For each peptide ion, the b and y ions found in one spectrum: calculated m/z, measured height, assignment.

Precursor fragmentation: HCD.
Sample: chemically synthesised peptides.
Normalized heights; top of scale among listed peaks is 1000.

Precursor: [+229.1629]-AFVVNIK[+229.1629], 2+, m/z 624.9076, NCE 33
301.207   1000 = b1+ / 376.276   790 = y1+ / 448.276   610 = b2+ / 489.360   260 = y2+ / 547.344   670 = b3+ / 603.403   640 = y3+ /
646.413   460 = b4+ / 702.471   640 = y4+ / 760.456   360 = b5+ / 801.540   260 = y5+ / 873.540   290 = b6+ / 948.608   450 = y6+

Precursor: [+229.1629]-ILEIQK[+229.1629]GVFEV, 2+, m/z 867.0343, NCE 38
343.254   1000 = b1+ / 456.338   480 = b2+ / 585.381   900 = b3+ / 592.394   330 = b6++ / 620.905   500 = b7++ / 670.439   580 = b8++ /
698.465   340 = b4+ / 743.974   400 = b9++ / 808.495   390 = b10++ / 826.524   290 = b5+ / 907.545   280 = y6+ / 1035.604   130 = y7+ /
1148.688   120 = y8+ / 1277.730   120 = y9+ / 1390.814   190 = y10+

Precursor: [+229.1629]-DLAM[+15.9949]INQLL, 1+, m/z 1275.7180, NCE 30
345.197   230 = b1+ / 373.245   30 = y3+ / 458.281   370 = b2+ / 487.287   30 = y4+ / 529.318   570 = b3+ / 676.354   720 = b4+ /
789.438   710 = b5+ / 903.481   390 = b6+ / 1031.539   850 = b7+ / 1144.623   1000 = b8+

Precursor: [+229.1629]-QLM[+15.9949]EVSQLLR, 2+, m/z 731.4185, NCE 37
175.119   710 = y1+ / 288.203   110 = y2+ / 358.229   1000 = b1+ / 401.287   70 = y3+ / 471.313   560 = b2+ / 616.378   100 = y5+ /
715.446   260 = y6+ / 747.391   150 = b4+ / 844.489   180 = y7+ / 846.459   80 = b5+ / 933.491   40 = b6+ / 1061.550   70 = b7+ /
1104.608   30 = y9+ / 1174.634   40 = b8+

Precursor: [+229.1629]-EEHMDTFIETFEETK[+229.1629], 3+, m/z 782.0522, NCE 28
239.165   11 = y2++ / 313.161   54 = b3++ / 359.213   33 = b1+ / 368.208   11 = y4++ / 376.276   413 = y1+ / 378.681   33 = b4++ /
436.195   283 = b5++ / 441.742   33 = y5++ / 477.323   663 = y2+ / 486.718   685 = b6++ / 488.255   33 = b2+ / 492.266   33 = y6++ /
556.787   11 = y7++ / 560.253   1000 = b7++ / 606.366   707 = y3+ / 613.329   11 = y8++ / 616.795   598 = b8++ / 625.314   120 = b3+ /
681.316   859 = b9++ / 731.840   467 = b10++ / 735.409   946 = y4+ / 756.355   65 = b4+ / 805.374   54 = b11++ / 869.895   185 = b12++ /
871.382   98 = b5+ / 882.477   457 = y5+ / 934.417   87 = b13++ / 972.429   76 = b6+ / 983.525   337 = y6+ / 984.940   22 = b14++ /
1112.567   272 = y7+ / 1119.498   98 = b7+ / 1225.651   65 = y8+ / 1232.582   87 = b8+ / 1361.625   54 = b9+ / 1462.672   11 = b10+

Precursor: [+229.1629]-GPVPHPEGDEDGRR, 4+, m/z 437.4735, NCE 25
175.119   40 = y1+ / 194.624   630 = y3++ / 252.138   60 = y4++ / 287.192   30 = b1+ / 316.659   140 = y5++ / 344.156   190 = y9+++ /
359.216   170 = b5++ / 384.244   10 = b2+ / 388.242   20 = y3+ / 402.683   70 = y7++ / 422.194   60 = y11+++ / 467.205   50 = y8++ /
472.264   20 = b7++ / 483.313   510 = b3+ / 515.731   1000 = y9++ / 524.925   10 = b13+++ / 558.288   140 = b9++ / 580.366   40 = b4+ /
584.260   50 = y10++ / 622.809   50 = b10++ / 632.787   50 = y11++ / 680.323   380 = b11++ / 717.424   140 = b5+

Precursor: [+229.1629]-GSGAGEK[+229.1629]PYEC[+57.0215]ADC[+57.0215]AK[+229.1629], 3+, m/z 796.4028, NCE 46
287.192   450 = b1+ / 374.224   340 = b2+ / 376.276   700 = y1+ / 431.245   490 = b3+ / 447.313   350 = y2+ / 502.282   440 = b4+ /
523.306   170 = b7++ / 559.304   540 = b5+ / 607.344   720 = y3+ / 688.346   1000 = b6+ / 717.885   90 = b10++ / 722.370   210 = y4+ /
793.408   160 = y5+ / 890.932   60 = b13++ / 953.438   140 = y6+ / 1082.481   90 = y7+ / 1342.597   110 = y9+

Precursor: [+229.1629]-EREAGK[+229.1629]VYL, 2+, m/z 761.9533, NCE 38
295.165   50 = y2+ / 359.213   220 = b1+ / 515.314   340 = b2+ / 565.340   820 = b6++ / 582.851   660 = y8++ / 614.874   1000 = b7++ /
644.357   240 = b3+ / 696.406   870 = b8++ / 715.394   80 = b4+ / 751.492   60 = y4+ / 772.415   150 = b5+ / 808.513   150 = y5+ /
879.550   250 = y6+ / 1008.593   260 = y7+ / 1164.694   50 = y8+

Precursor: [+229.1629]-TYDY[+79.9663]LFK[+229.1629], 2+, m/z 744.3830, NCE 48
331.218   460 = b1+ / 376.276   530 = y1+ / 494.281   130 = b2+ / 523.344   340 = y2+ / 609.308   1000 = b3+ / 636.428   120 = y3+ /
852.338   140 = b4+ / 879.458   40 = y4+ / 965.422   30 = b5+ / 994.485   20 = y5+

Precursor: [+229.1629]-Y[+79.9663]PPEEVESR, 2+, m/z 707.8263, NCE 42
175.119   460 = y1+ / 262.151   880 = y2+ / 391.194   110 = y3+ / 423.204   50 = y7++ / 471.730   50 = y8++ / 473.200   1000 = b1+ /
490.262   240 = y4+ / 570.253   140 = b2+ / 619.305   180 = y5+ / 667.305   10 = b3+ / 748.347   60 = y6+ / 796.348   140 = b4+ /
845.400   160 = y7+ / 942.453   450 = y8+ / 1024.459   30 = b6+ / 1153.502   20 = b7+ / 1240.534   30 = b8+

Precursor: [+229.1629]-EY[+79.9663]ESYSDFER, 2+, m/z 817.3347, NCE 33
175.119   150 = y1+ / 304.162   10 = y2+ / 359.213   50 = b1+ / 451.230   220 = y3+ / 566.257   10 = y4+ / 602.242   20 = b2+ /
653.289   20 = y5+ / 731.285   30 = b3+ / 816.352   20 = y6+ / 818.317   1000 = b4+ / 903.384   30 = y7+ / 981.380   20 = b5+ /
1183.439   100 = b7+ / 1330.508   10 = b8+ / 1459.550   20 = b9+